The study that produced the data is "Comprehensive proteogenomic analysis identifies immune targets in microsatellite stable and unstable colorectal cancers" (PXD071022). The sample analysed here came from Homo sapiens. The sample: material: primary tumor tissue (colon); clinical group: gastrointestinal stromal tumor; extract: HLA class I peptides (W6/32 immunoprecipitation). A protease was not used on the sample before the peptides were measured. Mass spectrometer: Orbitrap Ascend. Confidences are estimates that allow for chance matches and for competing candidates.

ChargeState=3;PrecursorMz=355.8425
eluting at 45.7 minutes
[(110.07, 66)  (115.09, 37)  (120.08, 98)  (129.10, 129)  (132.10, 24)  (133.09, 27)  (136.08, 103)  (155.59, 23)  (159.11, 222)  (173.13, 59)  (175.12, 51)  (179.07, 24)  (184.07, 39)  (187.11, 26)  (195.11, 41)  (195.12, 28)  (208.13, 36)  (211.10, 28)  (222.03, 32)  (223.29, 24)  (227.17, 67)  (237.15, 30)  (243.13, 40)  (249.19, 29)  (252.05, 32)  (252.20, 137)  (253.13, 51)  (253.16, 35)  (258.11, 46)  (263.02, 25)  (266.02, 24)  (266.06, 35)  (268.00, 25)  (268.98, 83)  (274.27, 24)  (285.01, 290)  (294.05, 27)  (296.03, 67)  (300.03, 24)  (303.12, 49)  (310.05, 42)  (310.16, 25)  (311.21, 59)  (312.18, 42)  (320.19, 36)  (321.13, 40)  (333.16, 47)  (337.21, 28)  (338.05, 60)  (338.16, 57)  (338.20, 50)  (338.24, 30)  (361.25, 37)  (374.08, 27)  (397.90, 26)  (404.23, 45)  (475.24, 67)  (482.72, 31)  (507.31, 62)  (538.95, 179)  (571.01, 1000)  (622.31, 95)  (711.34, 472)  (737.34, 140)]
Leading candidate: SVAADFYHR
ID confidence: 99%
Monoisotopic mass: 1064.5039 Da
Explained intensity: 18%
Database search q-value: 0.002
Source protein: Phosphatidylinositol 4,5-bisphosphate 3-kinase catalytic subunit gamma isoform (PIK3CG, P48736)
Position in protein: 82-90
Taxon: Homo sapiens
Neutral mass: 1064.506 Da
Order taken from the database: S1-V2
What each peak is:
- 175.12: y1
- 312.18: y2
- 475.24: y3
- 622.31: y4
- 737.34: y5
- 187.11: b2
- 159.11: a2
- 110.07: Imm-H
- 120.08: Imm-F
- 136.08: Imm-Y